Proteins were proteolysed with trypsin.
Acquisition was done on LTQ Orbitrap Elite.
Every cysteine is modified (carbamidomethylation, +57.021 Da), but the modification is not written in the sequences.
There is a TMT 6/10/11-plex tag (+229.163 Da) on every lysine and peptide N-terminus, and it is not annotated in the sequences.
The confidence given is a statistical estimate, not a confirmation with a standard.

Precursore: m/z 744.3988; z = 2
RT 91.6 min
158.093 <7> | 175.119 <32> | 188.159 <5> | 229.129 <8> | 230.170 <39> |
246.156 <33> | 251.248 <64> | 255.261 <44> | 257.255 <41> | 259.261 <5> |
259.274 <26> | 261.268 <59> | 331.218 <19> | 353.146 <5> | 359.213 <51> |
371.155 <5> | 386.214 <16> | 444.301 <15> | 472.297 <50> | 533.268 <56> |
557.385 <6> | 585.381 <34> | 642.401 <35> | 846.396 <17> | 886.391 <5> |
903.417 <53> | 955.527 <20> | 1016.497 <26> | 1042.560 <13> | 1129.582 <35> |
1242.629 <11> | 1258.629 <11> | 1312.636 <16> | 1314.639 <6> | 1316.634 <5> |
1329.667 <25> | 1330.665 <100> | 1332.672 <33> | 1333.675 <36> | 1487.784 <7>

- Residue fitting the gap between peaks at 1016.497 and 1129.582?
  Difference 113.085, in line with leucine or isoleucine (L/I) (residue mass 113.084).

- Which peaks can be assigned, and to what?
  y1 +R at 175.12; y2 +A at 246.16; y5 +SAE at 533.27; y8 +PTD at 846.40; y9 +G at 903.42; y10 +L at 1016.50; y11 +L at 1129.58; b1 +E at 359.21; b2 +L at 472.30; b3 +L at 585.38; b4 +G at 642.40; b7 +PTD at 955.53; b8 +S at 1042.56; y1-NH3 at 158.09; y2-NH3 at 229.13; y9-NH3 at 886.39; a1 at 331.22; a2 at 444.30; a3 at 557.39; precursor at 1487.78; int GPTD at 371.16; cleaved tag at 230.17

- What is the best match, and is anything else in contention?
    ELLGPTDSAEAR, firm, 99%

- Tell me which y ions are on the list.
  y1, y2, y5, y8, y9, y10 and y11.

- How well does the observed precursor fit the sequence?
  The calculated value is m/z 744.3988, and the resulting error is 0.0 ppm.